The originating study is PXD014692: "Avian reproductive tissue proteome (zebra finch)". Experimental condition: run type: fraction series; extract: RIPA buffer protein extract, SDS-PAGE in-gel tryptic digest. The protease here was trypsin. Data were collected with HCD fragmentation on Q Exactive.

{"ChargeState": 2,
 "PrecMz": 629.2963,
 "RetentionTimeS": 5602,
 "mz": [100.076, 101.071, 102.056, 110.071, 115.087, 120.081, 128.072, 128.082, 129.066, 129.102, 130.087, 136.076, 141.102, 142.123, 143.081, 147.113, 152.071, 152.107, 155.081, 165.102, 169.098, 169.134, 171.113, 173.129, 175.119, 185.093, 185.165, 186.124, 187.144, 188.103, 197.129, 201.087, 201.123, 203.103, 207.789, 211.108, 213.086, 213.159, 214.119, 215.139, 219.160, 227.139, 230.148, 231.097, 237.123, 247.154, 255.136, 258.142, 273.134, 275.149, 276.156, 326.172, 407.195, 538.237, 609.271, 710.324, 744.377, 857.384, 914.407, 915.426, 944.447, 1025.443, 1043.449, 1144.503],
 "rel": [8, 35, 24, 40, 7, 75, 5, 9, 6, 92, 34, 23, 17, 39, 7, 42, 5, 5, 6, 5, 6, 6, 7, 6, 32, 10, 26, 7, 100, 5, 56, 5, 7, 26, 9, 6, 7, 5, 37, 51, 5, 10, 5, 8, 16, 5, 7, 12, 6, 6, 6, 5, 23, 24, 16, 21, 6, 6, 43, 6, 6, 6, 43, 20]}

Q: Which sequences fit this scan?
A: ITEGFTAMMEK (confidence 0.99)

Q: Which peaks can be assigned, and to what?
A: {"147.113": "y1", "276.156": "y2", "407.195": "y3", "538.237": "y4", "609.271": "y5", "710.324": "y6", "857.384": "y7", "914.407": "y8", "1043.449": "y9", "1144.503": "y10", "215.139": "b2", "129.102": "y1-H2O", "130.087": "y1-NH3", "258.142": "y2-H2O", "1025.443": "y9-H2O", "197.129": "b2-H2O", "326.172": "b3-H2O", "187.144": "a2", "203.103": "internal-TE-CO", "213.086": "internal-TE-H2O", "231.097": "internal-TE", "102.056": "immonium E", "120.081": "immonium F"}

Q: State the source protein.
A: Albumin (LOC751979, A0A674HGM4), residues 575 to 585 (not unique: other genes encoding it, 1).

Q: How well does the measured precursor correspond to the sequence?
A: The calculated m/z comes out at 629.2963, for an error of 0.0 ppm.